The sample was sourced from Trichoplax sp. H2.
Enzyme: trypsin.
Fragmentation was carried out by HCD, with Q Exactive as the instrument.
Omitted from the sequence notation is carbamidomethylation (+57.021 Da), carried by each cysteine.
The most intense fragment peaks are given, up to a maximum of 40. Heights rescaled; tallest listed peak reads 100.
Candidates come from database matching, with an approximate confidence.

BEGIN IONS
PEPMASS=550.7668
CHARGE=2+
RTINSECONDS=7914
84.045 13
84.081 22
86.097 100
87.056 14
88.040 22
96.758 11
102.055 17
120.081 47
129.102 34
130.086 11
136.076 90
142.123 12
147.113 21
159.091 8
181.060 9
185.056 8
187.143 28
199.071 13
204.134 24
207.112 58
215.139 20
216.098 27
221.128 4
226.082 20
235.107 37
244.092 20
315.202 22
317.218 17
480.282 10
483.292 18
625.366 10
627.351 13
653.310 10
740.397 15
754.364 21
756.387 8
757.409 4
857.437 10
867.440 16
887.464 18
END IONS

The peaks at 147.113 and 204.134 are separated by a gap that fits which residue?
The two peaks differ by 57.021; this matches glycine (G), residue mass 57.021.

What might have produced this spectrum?
NETEFYLGK
Confidence in the match: very high
Other contenders: none

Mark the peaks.
84.05 = imm(E-H2O) | 84.08 = imm(K-NH3) | 86.10 = imm(L/I) | 87.06 = a1 | 102.06 = imm(E) | 120.08 = imm(F) | 129.10 = y1-H2O | 130.09 = y1-NH3 | 136.08 = imm(Y) | 147.11 = y1 | 204.13 = y2 | 216.10 = a2 | 226.08 = b2-H2O | 244.09 = b2 | 317.22 = y3 | 480.28 = y4 | 627.35 = y5 | 756.39 = y6 | 857.44 = y7

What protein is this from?
Large ribosomal subunit protein eL33 (TRIADDRAFT_35944, B3RTX8, Trichoplax adhaerens), residues 39 to 47.